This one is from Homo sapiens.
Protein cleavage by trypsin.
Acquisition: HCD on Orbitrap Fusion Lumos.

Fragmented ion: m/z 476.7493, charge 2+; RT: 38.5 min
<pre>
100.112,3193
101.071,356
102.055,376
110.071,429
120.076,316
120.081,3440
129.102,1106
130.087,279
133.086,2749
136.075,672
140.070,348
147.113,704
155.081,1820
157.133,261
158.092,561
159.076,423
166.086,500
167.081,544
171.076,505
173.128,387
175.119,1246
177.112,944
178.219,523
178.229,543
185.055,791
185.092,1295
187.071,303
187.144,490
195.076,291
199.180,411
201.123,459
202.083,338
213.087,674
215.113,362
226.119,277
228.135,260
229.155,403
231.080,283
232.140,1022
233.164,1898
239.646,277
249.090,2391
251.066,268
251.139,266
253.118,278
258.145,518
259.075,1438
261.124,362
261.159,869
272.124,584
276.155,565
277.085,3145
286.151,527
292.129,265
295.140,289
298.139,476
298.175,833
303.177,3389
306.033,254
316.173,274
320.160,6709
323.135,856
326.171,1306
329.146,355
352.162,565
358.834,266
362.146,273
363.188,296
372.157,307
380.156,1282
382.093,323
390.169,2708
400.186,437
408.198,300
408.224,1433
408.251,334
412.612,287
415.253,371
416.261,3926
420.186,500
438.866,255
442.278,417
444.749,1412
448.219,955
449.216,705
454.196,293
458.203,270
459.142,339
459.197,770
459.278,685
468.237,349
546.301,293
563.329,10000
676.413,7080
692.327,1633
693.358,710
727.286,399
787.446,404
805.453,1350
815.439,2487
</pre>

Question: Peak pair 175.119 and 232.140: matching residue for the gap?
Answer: The peaks are 57.021 apart, matching glycine (G) with residue mass 57.021.

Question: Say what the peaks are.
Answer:
mz,ion
102.055,Imm-E
120.081,Imm-F
158.092,y1-NH3
175.119,y1
213.087,b2-CH4SO
215.113,y2-NH3
232.140,y2
233.164,internal LF-CO
249.090,a2
259.075,b2-H2O
261.159,internal LF
277.085,b2
286.151,y3-NH3
303.177,y3
326.171,b3-CH4SO
372.157,b3-H2O
390.169,b3
416.261,y4
444.749,p-CH4SO++
468.237,p-NH3++
546.301,y5-NH3
563.329,y5
676.413,y6
787.446,y7-H2O
805.453,y7

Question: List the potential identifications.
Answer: M[Oxidation]ELFLAGR - 0.99

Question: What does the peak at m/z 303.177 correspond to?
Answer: At m/z 303.177 the ion is y3, which denotes the last 3 residues (AGR), charge 1+.

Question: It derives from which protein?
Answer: L-xylulose reductase (DCXR, Q7Z4W1), residues 1 to 8.

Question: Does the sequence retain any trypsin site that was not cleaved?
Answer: None present.